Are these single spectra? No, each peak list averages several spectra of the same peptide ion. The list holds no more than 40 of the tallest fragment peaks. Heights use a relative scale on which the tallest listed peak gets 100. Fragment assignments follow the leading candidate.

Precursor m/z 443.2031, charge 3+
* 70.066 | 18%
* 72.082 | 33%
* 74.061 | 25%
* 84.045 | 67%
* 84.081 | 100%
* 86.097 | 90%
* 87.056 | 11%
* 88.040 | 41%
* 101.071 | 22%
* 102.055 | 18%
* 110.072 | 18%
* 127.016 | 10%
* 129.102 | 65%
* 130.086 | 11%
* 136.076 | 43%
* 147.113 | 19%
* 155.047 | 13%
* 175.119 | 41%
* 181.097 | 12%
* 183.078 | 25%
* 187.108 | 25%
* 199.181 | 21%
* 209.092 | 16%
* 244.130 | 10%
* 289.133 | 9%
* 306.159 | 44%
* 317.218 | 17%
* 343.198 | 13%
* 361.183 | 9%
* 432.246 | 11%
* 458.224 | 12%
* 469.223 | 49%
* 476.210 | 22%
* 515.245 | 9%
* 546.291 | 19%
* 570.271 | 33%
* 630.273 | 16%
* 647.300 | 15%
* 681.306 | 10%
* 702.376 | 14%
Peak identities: 175.119 y1; 306.159 y2; 469.223 y3; 570.271 y4; 244.130 b2; 343.198 b3; 458.224 b4; 515.245 b5; 630.273 b6; 289.133 y2-NH3; 681.306 y5-NH3; 72.082 immonium V; 74.061 immonium T; 84.045 immonium Q-NH3; 84.081 immonium K-NH3; 88.040 immonium D; 101.071 immonium Q; 136.076 immonium Y
Ranking: {"KDVDGDQTYMR": "secure"}
Theoretical neutral mass: 1326.5874 Da
Species: Escherichia coli
Order not shown by the fragments: K1-D2

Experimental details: Species of origin: Escherichia coli. Fragmentation = HCD.